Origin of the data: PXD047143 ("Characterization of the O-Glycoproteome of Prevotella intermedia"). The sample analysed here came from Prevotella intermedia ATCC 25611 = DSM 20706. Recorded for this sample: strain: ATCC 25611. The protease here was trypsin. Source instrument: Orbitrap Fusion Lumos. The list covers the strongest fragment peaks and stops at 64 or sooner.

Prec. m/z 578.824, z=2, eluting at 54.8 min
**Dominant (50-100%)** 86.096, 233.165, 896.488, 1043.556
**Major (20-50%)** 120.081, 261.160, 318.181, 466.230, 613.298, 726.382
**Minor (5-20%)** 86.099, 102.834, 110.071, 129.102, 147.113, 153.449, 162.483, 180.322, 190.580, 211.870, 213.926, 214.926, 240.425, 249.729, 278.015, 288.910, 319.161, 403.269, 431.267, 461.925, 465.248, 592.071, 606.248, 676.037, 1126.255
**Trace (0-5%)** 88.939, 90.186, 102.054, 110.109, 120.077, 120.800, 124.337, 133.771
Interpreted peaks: Imm-L/I (86.096), Imm-F (120.081), y(1)-H2O (129.102), y(1) (147.113), a(2) (233.165), b(2) (261.160), b(3) (318.181), y(3) (319.161), a(4) (403.269), b(4) (431.267), int IFFG (465.248), y(4) (466.230), y(5) (613.298), y(6) (726.382), y(8) (896.488), y(9) (1043.556)
Candidates:
- IFGLIFFGDK	0.99
Formula: C59H85N11O13; Share of listed intensity explained: 77%; Bond coverage: 8 of 9; Measured neutral mass: 1155.633 Da